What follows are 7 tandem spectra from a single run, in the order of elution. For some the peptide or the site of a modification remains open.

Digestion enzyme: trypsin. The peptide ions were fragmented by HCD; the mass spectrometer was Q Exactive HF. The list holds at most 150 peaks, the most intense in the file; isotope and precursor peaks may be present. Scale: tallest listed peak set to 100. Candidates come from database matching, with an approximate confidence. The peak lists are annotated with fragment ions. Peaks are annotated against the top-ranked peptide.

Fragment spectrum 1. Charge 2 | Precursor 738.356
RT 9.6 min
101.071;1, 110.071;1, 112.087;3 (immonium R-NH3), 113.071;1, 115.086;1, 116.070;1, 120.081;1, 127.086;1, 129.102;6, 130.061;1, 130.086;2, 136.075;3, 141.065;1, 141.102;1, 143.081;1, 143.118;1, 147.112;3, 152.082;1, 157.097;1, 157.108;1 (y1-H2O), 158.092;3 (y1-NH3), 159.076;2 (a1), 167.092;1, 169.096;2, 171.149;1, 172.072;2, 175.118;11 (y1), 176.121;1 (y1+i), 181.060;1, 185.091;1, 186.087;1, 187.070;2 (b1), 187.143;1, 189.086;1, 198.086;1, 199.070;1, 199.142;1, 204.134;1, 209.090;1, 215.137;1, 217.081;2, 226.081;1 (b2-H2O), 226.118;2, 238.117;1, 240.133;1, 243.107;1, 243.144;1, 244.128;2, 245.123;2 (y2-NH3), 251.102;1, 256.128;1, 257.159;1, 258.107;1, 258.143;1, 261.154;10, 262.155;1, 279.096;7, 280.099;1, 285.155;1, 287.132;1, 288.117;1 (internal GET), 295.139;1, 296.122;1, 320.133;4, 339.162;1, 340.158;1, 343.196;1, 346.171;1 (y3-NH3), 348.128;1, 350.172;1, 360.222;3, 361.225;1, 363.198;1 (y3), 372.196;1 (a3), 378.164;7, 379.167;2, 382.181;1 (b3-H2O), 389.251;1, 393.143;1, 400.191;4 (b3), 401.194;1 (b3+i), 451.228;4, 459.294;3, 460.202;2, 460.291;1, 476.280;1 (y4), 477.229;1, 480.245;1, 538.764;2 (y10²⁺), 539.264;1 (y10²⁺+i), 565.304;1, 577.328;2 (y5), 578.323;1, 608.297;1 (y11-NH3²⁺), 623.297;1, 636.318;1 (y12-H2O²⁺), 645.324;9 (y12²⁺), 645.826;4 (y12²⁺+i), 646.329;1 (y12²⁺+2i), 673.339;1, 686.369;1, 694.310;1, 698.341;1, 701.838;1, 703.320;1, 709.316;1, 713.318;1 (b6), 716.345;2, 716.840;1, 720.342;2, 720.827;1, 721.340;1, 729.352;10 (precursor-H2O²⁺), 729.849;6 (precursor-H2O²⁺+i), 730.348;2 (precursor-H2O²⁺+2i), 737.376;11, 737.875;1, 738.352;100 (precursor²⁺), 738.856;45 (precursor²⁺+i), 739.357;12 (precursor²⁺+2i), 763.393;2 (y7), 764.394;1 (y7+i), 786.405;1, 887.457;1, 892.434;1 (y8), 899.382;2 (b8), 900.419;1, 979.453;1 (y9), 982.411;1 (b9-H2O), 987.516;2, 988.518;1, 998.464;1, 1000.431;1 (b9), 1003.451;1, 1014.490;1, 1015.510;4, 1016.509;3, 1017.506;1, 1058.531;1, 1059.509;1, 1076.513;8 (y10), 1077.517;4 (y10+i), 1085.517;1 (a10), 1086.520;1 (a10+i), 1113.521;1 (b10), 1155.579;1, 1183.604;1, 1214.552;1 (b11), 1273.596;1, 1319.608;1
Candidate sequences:
* (cam)-EGRPSEGETLTSR 0.65
* E(cam)GRPSEGETLTSR 0.10
Too few site-determining ions to place the modification firmly.

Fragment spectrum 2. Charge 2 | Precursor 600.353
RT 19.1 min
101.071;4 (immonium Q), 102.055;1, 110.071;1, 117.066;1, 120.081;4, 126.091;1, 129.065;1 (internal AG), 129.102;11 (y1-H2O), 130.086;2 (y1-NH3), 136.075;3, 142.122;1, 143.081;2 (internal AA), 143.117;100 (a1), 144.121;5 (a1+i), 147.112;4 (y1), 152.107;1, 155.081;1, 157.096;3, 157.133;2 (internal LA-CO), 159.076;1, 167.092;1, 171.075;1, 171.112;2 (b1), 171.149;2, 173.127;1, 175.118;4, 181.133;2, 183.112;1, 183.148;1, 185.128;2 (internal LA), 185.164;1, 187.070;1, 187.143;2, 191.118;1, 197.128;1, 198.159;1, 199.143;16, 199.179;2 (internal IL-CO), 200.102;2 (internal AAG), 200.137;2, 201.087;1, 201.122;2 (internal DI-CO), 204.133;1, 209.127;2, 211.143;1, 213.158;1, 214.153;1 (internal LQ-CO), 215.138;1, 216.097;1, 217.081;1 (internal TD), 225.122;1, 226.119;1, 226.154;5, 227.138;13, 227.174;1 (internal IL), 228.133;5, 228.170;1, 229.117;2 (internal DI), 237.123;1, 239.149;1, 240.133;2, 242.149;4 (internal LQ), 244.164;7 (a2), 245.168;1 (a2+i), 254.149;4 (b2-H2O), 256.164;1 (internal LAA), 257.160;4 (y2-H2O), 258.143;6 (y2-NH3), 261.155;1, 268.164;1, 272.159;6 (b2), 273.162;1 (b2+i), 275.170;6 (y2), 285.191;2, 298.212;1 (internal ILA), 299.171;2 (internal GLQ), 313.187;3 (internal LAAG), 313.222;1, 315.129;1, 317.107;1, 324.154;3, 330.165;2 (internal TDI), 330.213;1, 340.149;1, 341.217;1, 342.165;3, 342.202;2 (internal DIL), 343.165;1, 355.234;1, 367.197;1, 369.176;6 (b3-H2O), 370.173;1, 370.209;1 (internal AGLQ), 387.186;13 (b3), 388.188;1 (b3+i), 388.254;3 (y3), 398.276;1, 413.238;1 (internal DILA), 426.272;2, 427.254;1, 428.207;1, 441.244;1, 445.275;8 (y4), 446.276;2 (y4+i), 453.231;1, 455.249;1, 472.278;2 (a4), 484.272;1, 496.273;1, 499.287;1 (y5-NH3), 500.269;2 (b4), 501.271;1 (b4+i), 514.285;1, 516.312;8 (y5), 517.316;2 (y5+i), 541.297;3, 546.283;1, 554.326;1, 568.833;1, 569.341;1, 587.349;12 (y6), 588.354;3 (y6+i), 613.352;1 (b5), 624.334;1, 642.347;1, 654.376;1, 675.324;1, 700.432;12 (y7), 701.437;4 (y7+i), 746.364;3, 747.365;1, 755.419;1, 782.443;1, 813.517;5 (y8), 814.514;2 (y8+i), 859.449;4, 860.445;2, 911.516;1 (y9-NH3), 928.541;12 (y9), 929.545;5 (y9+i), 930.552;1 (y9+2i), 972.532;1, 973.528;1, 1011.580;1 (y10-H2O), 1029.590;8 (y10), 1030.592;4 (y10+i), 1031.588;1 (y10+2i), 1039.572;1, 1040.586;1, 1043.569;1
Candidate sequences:
* (cam)-LTDILAAGLQK 0.90

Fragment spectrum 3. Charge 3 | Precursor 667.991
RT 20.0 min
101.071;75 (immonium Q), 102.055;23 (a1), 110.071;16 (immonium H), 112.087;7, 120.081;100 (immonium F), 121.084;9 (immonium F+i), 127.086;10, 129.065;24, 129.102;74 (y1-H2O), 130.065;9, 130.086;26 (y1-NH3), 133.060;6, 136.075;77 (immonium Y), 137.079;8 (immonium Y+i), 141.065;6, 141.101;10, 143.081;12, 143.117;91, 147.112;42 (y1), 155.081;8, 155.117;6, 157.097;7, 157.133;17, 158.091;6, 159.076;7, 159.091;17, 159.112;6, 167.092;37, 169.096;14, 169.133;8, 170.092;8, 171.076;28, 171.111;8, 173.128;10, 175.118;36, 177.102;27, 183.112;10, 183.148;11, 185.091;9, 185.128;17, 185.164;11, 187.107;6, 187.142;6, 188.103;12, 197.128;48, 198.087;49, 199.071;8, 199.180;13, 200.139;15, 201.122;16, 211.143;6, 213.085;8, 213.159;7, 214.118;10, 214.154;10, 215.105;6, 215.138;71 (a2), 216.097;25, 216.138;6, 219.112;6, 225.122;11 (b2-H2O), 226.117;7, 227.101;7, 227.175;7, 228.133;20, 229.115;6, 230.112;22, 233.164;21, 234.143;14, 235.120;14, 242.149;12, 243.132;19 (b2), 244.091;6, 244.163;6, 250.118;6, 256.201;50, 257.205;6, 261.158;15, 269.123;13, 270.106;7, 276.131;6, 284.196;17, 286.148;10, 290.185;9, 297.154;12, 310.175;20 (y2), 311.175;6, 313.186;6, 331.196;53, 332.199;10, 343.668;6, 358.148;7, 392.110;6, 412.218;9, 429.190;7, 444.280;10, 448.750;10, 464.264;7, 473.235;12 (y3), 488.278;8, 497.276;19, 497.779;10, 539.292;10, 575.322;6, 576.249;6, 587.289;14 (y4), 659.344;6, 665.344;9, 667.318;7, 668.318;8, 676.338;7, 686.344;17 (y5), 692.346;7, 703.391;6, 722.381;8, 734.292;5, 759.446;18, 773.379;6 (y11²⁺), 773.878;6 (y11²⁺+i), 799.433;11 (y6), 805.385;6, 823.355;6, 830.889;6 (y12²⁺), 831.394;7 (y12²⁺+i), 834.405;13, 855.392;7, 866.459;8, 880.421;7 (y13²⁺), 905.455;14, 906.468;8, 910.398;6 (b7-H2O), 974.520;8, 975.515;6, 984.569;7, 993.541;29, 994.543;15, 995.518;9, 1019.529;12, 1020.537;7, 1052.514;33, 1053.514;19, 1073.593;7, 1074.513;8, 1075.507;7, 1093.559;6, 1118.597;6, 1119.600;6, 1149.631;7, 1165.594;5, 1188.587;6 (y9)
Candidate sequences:
* EIVDYH(cam)NFQLVNYYK 0.65

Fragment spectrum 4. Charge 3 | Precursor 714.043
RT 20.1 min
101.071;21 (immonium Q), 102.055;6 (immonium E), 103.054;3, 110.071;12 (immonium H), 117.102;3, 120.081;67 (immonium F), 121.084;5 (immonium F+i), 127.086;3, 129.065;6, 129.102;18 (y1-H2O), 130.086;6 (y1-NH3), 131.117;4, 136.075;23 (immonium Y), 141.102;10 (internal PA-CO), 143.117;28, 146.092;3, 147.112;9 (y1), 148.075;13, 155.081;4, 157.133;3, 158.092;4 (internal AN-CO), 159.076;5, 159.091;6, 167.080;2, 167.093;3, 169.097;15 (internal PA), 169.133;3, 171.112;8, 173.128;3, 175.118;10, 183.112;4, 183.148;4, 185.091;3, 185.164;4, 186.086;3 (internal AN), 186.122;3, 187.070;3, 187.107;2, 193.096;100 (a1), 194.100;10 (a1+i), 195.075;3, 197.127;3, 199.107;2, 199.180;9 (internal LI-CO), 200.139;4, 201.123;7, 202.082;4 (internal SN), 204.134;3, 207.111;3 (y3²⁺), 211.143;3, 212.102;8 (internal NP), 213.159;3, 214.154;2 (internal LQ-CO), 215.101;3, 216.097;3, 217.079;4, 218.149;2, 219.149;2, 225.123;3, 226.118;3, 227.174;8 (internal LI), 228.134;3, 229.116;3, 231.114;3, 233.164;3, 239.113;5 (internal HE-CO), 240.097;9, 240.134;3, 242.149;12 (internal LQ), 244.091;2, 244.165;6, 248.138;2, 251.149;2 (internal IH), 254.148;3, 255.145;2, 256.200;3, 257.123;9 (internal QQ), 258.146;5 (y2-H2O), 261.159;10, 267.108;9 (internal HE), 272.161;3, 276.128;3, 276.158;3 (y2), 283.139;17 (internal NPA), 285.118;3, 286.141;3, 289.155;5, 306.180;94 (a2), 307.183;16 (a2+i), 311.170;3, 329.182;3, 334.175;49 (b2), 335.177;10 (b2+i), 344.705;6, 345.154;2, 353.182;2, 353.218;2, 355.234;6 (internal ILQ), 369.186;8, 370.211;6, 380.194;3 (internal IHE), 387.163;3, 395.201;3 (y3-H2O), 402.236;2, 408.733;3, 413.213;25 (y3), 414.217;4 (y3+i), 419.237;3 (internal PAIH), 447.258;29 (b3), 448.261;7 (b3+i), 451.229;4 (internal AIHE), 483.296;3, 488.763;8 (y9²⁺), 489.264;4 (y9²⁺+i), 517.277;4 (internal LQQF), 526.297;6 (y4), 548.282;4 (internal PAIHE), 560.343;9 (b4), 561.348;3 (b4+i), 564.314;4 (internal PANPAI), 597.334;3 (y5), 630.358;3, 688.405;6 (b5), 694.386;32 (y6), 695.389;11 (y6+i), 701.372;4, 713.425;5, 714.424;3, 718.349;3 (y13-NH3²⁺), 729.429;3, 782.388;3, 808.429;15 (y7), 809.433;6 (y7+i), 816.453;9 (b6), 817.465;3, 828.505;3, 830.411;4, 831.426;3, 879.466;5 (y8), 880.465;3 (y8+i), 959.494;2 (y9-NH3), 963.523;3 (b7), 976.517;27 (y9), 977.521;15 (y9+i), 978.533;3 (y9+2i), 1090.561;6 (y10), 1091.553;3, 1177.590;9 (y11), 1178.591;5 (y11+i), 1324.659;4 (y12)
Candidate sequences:
* (cam)-YLILQQFSNPANPAIHEK 0.70

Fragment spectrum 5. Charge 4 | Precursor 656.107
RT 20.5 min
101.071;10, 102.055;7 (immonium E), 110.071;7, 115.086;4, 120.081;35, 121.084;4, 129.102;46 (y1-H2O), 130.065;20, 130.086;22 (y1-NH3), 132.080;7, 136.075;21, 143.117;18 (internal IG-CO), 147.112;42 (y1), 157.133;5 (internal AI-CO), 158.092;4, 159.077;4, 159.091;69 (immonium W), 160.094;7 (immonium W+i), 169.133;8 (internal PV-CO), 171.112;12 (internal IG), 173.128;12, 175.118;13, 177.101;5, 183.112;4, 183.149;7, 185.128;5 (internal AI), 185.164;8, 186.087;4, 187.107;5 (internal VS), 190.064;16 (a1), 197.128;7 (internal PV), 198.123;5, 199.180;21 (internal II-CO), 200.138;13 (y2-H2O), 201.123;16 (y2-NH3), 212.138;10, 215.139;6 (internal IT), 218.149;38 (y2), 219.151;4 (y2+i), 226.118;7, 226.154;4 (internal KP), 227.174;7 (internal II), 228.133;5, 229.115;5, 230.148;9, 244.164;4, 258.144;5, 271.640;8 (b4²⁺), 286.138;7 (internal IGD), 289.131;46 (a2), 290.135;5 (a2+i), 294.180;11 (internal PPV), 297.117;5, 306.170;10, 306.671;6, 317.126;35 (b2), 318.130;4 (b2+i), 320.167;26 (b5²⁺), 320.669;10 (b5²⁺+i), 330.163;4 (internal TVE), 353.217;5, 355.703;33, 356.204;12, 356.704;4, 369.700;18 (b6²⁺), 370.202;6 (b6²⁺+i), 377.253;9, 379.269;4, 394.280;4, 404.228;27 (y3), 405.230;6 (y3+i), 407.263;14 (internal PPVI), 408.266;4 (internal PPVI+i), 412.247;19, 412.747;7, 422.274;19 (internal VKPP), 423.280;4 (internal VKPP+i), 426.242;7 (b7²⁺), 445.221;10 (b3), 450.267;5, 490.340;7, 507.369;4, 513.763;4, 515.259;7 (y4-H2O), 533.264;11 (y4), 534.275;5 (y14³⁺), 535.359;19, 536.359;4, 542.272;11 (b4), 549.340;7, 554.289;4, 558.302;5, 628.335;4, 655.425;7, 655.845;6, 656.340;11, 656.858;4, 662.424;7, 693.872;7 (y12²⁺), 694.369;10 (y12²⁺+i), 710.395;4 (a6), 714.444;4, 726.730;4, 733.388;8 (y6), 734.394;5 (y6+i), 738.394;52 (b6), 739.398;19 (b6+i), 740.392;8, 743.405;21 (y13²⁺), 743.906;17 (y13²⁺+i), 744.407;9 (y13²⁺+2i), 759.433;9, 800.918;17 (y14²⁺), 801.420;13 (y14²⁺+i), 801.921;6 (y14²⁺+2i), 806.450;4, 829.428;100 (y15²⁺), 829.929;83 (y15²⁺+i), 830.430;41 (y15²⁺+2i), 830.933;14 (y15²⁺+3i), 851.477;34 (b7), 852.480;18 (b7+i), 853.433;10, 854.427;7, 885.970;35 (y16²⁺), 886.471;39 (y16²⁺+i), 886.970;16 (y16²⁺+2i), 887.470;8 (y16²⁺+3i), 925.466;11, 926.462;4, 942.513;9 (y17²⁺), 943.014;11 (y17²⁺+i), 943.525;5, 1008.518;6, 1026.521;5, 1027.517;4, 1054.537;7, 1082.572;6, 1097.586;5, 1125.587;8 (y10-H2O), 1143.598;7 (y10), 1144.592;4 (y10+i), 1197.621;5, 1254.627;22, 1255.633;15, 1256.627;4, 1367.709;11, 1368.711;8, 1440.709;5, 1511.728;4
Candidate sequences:
* (cam)-C(cam)VKPPVIIGDVSRPEAITVEWAK 0.75

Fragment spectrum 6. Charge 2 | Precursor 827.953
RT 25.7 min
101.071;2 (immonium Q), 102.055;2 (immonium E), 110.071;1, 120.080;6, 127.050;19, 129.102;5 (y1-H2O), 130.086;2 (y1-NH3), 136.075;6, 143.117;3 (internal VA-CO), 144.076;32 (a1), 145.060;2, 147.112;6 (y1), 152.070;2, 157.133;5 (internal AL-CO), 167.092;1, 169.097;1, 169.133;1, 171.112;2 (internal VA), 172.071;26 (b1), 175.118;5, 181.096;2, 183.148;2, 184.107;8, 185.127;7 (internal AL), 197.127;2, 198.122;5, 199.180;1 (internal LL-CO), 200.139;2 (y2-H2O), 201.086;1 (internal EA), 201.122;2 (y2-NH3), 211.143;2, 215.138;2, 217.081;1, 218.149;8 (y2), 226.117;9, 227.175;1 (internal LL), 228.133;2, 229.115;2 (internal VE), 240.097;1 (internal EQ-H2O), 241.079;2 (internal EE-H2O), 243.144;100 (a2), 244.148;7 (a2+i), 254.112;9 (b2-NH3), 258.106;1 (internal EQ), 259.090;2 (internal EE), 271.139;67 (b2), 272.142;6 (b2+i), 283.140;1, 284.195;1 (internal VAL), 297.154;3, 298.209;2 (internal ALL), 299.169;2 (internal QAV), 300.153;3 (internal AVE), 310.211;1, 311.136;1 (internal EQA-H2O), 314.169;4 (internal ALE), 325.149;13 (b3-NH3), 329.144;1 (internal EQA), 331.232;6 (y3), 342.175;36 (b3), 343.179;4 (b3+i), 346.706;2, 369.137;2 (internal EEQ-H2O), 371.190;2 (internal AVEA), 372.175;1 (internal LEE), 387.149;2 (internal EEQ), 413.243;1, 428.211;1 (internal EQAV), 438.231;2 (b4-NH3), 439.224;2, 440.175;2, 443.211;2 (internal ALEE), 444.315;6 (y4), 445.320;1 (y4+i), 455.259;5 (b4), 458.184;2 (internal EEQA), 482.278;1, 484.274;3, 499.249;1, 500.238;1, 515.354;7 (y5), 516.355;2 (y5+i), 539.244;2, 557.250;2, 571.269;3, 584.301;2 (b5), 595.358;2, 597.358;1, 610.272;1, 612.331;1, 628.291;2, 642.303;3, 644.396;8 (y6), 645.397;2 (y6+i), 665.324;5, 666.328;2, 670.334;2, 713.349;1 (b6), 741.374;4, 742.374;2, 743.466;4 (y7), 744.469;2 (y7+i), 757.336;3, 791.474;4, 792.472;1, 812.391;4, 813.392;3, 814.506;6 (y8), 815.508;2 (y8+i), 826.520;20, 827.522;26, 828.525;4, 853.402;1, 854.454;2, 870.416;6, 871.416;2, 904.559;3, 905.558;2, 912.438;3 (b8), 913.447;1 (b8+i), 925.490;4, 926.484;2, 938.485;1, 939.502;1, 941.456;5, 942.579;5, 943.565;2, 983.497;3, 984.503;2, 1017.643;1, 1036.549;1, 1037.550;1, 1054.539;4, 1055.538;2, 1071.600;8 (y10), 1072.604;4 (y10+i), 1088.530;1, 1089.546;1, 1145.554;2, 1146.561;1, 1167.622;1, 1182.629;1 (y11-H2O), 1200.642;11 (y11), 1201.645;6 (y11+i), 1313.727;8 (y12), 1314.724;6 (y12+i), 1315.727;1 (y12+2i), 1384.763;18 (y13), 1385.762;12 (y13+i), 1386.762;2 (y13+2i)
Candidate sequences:
* (cam)-NVALEEQAVEALLAK 0.85

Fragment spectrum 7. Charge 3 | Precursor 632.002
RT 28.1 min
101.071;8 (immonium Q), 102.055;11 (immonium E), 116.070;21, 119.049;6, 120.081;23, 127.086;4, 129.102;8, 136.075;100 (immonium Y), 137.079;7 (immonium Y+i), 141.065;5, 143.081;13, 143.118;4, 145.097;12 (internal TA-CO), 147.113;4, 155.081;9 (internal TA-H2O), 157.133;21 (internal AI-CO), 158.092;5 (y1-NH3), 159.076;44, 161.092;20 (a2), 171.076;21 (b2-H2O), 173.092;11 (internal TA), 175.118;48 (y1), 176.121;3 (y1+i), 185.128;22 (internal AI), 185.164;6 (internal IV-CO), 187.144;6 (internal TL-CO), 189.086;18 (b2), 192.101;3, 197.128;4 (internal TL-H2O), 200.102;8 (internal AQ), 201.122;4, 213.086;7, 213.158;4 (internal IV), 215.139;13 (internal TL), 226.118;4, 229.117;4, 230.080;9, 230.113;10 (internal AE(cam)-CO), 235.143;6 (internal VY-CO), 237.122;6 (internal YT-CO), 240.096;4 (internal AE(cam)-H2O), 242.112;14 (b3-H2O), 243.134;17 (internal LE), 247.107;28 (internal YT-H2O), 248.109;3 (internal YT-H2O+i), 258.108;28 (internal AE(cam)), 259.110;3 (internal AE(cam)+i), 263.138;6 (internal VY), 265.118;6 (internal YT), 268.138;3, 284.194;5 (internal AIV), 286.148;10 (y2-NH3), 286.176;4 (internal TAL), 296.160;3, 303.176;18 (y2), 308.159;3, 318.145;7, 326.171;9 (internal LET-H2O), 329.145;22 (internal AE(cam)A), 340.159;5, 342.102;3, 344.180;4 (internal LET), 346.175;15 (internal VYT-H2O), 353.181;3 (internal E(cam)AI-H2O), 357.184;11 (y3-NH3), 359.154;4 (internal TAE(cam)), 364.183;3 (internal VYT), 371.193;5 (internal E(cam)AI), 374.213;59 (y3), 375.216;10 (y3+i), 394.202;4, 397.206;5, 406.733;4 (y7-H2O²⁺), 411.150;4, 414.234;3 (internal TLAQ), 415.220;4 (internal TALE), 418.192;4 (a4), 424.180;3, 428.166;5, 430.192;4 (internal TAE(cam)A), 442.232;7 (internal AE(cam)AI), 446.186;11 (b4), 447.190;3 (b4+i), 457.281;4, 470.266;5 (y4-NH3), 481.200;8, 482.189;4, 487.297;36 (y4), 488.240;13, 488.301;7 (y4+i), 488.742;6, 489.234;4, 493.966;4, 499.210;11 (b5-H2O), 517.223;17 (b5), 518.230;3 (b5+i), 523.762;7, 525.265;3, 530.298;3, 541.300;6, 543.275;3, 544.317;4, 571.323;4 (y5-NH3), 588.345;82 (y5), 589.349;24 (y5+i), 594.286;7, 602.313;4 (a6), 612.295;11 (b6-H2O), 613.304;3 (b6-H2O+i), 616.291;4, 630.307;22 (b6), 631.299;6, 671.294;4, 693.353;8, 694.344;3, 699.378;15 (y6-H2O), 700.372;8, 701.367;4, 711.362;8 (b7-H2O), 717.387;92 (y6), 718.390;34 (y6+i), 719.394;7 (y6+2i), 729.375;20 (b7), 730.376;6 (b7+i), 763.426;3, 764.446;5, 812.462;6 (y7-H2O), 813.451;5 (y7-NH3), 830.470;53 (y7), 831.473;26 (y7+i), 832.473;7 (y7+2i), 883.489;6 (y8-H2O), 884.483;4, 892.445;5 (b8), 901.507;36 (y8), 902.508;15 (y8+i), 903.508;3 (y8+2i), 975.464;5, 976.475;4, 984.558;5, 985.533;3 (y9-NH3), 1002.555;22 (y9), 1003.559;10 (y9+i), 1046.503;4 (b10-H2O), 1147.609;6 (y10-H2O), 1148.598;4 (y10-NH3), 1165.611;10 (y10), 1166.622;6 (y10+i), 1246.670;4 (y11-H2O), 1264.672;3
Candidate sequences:
* STAE(cam)AIVYTALETLAQR 0.75